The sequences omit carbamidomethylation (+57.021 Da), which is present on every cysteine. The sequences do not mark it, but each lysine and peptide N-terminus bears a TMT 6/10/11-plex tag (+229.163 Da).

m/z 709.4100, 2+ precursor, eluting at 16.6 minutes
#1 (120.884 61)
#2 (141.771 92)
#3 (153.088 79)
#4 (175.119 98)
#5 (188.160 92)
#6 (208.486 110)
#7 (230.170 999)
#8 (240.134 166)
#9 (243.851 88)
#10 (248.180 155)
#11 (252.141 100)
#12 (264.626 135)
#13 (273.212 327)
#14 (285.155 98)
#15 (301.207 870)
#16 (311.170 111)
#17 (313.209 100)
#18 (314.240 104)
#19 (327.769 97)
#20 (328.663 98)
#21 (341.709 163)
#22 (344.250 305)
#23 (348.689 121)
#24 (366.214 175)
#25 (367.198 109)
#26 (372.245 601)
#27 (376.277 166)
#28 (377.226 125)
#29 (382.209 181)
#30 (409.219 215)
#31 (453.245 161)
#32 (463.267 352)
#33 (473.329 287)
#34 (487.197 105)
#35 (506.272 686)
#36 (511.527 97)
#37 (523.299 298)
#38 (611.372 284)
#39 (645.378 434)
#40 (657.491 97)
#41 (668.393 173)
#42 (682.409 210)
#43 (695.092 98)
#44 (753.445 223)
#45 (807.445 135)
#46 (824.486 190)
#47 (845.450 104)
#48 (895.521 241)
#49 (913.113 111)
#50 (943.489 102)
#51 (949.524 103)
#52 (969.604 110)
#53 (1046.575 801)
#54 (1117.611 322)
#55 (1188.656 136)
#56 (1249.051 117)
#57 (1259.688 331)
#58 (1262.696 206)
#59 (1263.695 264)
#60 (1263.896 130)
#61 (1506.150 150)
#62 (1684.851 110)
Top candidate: AAPAAAAAAPPGPR
Reliability: secure
Close rivals: n/a
Chemical formula: C60[13C]4H105N18[15N]O17
Theoretical neutral mass: 1416.8040 Da
Intensity explained: 57%
Bond coverage: 9 of 13
Protein: Dihydrolipoyllysine-residue acetyltransferase component of pyruvate dehydrogenase complex, mitochondrial (Dlat, P08461)
What each peak is: 175.119 y1 | 523.299 y5 | 807.445 y9 | 949.524 y11 | 1046.575 y12 | 1117.611 y13 | 301.207 b1 | 372.245 b2 | 611.372 b5 | 682.409 b6 | 753.445 b7 | 824.486 b8 | 895.521 b9 | 409.219 y4-NH3 | 506.272 y5-NH3 | 273.212 a1 | 344.250 a2 | 240.134 int APA | 285.155 int AAAA | 311.170 int APAA | 382.209 int PAAAA | 453.245 int PAAAAA | 230.170 tag ion

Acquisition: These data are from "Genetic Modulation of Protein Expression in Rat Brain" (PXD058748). The sample is from Rattus norvegicus. Experimental condition: material: whole brain. Protease used: trypsin. Fragment spectra were generated by HCD and measured on Orbitrap Fusion.